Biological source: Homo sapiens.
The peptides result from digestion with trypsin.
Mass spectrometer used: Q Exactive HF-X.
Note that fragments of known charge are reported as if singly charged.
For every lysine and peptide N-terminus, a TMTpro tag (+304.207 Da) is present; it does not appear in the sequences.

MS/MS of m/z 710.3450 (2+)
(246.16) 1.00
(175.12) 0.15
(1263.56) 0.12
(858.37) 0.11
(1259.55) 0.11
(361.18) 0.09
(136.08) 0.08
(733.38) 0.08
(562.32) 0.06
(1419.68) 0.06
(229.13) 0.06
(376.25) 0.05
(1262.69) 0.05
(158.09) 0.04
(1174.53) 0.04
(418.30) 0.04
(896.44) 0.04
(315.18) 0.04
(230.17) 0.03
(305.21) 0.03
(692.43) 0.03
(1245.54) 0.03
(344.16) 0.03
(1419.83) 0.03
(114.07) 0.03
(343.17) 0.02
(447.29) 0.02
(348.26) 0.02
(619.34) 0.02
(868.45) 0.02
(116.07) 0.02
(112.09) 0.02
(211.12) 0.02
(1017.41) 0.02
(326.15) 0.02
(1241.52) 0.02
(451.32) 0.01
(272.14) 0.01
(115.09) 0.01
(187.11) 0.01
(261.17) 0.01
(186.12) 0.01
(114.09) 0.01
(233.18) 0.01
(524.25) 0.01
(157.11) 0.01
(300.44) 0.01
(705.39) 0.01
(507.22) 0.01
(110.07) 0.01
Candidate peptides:
  AADGNYYN[Deamidated]AR - very high
Calculated monoisotopic mass: 1418.6751 Da | Matched intensity: 74% | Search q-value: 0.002 | From protein: D-glutamate cyclase, mitochondrial (DGLUCY, Q7Z3D6) | Residues: 440-449 | Protein's organism: Homo sapiens
Identified fragments:
immonium R-NH3 112.09
immonium Y 136.08
y1-H2O 157.11
y1-NH3 158.09
y1 175.12
y2-NH3 229.13
y2 246.16
cleaved tag 305.21
y3-H2O 343.17
y5^2 344.16
a1 348.26
y3 361.18
b1 376.25
b2 447.29
y4-NH3 507.22
y4 524.25
b3 562.32
b4 619.34
a5 705.39
b5 733.38
y7 858.37
a6 868.45
b6 896.44
b8 1174.53
prec 1419.68